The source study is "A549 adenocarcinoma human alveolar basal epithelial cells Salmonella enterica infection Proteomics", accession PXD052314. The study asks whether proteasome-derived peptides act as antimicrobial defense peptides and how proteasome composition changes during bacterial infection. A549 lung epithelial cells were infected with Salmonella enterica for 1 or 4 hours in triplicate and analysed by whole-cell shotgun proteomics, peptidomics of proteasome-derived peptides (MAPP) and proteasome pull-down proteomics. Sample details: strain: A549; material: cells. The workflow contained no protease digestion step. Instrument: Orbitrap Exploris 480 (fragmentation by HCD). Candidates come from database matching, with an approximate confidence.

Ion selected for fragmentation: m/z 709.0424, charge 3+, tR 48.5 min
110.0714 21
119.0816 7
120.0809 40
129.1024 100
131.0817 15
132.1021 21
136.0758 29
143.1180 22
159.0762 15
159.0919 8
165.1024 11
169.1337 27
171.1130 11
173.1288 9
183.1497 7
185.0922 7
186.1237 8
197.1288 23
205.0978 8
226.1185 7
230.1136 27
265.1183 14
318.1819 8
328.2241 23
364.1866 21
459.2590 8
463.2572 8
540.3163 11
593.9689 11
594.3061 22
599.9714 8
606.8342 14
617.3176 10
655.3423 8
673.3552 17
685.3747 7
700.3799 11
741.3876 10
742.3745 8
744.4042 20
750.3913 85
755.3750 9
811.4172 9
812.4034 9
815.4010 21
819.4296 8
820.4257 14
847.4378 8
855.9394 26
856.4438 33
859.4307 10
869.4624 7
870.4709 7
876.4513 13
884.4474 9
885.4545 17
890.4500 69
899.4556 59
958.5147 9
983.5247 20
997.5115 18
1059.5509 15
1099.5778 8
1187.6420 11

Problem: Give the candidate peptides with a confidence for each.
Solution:
1. SALGSQRDKRWVDPNSPVL - confident, 99%

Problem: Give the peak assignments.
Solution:
131.0817: a2
132.1021: y1
159.0762: b2
159.0919: Imm-W
328.2241: y3
700.3799: b7
741.3876: y7
750.3913: b13++
815.4010: b8
847.4378: b15-NH3++
855.9394: b15++
856.4438: b15++ M+1
890.4500: b16-H2O++
899.4556: b16++
997.5115: b18++

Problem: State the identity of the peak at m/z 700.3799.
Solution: For m/z 700.3799, the assignment is b7: the first 7 residues (SALGSQR), charge 1+.

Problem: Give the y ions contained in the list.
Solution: y1, y3 and y7.

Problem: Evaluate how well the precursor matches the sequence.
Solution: Calculated m/z 709.0431 implies an error of -1.0 ppm.

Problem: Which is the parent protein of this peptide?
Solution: Aldo-keto reductase family 1 member C3 (AKR1C3, P42330, Homo sapiens), residues 217 to 235.